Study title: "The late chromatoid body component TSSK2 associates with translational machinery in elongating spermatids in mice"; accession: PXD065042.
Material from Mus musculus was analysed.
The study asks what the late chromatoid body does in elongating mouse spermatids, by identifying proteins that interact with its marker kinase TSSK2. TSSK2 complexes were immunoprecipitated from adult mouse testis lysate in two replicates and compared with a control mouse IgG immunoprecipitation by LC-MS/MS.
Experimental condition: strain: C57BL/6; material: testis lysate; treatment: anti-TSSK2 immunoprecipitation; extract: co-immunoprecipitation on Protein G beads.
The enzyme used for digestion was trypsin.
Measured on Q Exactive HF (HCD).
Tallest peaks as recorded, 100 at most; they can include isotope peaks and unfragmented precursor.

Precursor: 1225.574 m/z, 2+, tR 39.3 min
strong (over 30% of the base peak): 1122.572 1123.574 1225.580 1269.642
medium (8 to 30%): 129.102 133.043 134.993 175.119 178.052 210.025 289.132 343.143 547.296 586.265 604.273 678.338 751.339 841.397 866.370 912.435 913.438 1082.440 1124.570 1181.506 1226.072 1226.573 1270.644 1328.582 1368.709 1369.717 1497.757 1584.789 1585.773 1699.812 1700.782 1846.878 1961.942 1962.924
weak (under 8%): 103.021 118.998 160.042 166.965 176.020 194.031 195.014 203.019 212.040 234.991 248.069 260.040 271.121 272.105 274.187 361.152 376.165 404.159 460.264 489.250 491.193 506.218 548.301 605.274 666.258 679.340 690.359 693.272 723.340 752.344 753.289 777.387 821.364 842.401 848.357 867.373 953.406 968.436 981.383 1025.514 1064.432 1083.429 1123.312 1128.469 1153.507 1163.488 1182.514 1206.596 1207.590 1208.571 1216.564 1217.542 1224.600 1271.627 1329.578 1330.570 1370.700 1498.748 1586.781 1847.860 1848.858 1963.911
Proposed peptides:
- LSC(+57.02)KDFDSEVFPIAYMSWVR [probable]
Modified residues: carbamidomethylation on C3
Share of listed intensity explained: 74%
Bond coverage: 17 of 19
Protein: Immunoglobulin heavy variable V15-2 (Ighv15-2, A0A0A6YX72)
Neutral mass: 2449.133 Da
Ion assignments:
imm. C(cam) 133.043
y1 175.119
int(SC(+57.02)) 248.069
y2 274.187
int(C(+57.02)K) 289.132
b3-18 343.143
b3 361.152
int(SC(+57.02)K) 376.165
int(C(+57.02)KD) 404.159
y3 460.264
b4 489.250
int(SC(+57.02)KD) 491.193
y4 547.296
y4 13C 548.301
b5-18 586.265
b5 604.273
b5 13C 605.274
y5 678.338
y5 13C 679.340
b6 751.339
b6 13C 752.344
y6 841.397
y6 13C 842.401
b7-18 848.357
b7 866.370
b7 13C 867.373
y7 912.435
y7 13C 913.438
b8 953.406
y8 1025.514
b9-18 1064.432
b9 1082.440
y9 1122.572
y9 13C 1123.574
y9 13C2 1124.570
b10-18 1163.488
b10 1181.506
b10 13C 1182.514
p-18(2+) 1216.564
p(2+) 1225.580
p(2+) 13C 1226.072
p(2+) 13C2 1226.573
y10 1269.642
y10 13C 1270.644
b11 1328.582
b11 13C 1329.578
b11 13C2 1330.570
y11 1368.709
y11 13C 1369.717
y12 1497.757
y12 13C 1498.748
y13 1584.789
y14 1699.812
y15 1846.878